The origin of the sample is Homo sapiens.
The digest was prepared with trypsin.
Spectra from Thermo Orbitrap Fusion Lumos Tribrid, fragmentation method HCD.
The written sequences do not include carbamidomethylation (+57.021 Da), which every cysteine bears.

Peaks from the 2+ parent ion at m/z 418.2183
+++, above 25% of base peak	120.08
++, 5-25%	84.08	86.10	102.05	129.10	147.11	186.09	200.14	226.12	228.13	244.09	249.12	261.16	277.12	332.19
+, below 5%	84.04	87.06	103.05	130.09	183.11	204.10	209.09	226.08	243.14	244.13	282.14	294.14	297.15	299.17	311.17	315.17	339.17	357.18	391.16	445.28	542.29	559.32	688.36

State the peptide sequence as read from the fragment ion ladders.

From precursor m/z 418.2183 and charge 2+, the neutral mass comes to 834.422 Da.

With water plus a proton (19.018) as the starting point, the y ladder from the C-terminus reads:
y1 147.11: +128.09 = K
y2 261.16: +114.05 = N
y3 332.19: +71.03 = A
y4 445.28: +113.09 = L/I
y5 559.32: +114.04 = N
y6 688.36: +129.04 = E
Subtracting the last y ion from MH+: 147.07 = F

b series, N-terminal end first, starting from the mass of a proton (1.007):
b2 277.12: +276.11 = a gap that could be E + F
b3 391.16: +114.04 = N

The peptide matched here is FENLANK; its mass is calculated as 834.424 Da. Telling L from I takes more than these masses.

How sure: high, 99%
Annotation: 84.04 = imm(E-H2O); 84.08 = imm(K-NH3); 86.10 = imm(L/I); 87.06 = imm(N); 102.05 = imm(E); 120.08 = imm(F); 129.10 = y1-H2O; 130.09 = y1-NH3; 147.11 = y1; 200.14 = internal NL-CO; 226.08 = internal EN-H2O; 228.13 = internal NL; 243.14 = y2-H2O; 244.09 = internal EN; 244.13 = y2-NH3; 249.12 = a2; 261.16 = y2; 277.12 = b2; 299.17 = internal NLA; 315.17 = y3-NH3; 332.19 = y3; 339.17 = internal ENL-H2O; 357.18 = internal ENL; 391.16 = b3; 445.28 = y4; 542.29 = y5-NH3; 559.32 = y5; 688.36 = y6